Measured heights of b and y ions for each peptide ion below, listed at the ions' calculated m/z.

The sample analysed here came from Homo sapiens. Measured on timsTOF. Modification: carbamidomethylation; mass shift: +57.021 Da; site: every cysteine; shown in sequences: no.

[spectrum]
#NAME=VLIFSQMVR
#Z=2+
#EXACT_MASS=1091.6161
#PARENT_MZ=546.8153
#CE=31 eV
213.160 397 b2; 326.244 202 b3; 405.228 283 y3
473.312 229 b4; 533.286 98 y4; 620.318 761 y5
767.387 858 y6; 880.471 1000 y7; 993.555 111 y8

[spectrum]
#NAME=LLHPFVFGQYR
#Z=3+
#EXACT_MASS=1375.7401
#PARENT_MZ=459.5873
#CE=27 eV
262.135 912 y4²⁺; 338.182 1000 y2; 364.234 368 b3
466.241 552 y3; 523.262 976 y4; 608.355 848 b5
670.331 240 y5; 707.424 648 b6; 1013.520 464 y8

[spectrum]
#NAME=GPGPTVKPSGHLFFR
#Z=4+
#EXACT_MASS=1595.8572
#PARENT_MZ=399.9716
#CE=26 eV
309.156 210 b4; 322.187 221 y2; 360.203 256 y5²⁺
410.203 283 b5; 432.230 398 y7²⁺; 469.256 406 y3
480.756 575 y8²⁺; 544.804 401 y9²⁺; 582.340 1000 y4
594.338 74 y10²⁺; 644.862 562 y11²⁺; 719.399 172 y5
776.420 218 y6; 863.452 202 y7; 960.505 562 y8
1088.600 84 y9

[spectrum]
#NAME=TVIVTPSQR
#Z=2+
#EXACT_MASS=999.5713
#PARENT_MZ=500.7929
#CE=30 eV
314.207 598 b3; 390.210 547 y3; 487.262 1000 y4
514.324 486 b5; 588.310 855 y5; 687.378 938 y6
800.462 983 y7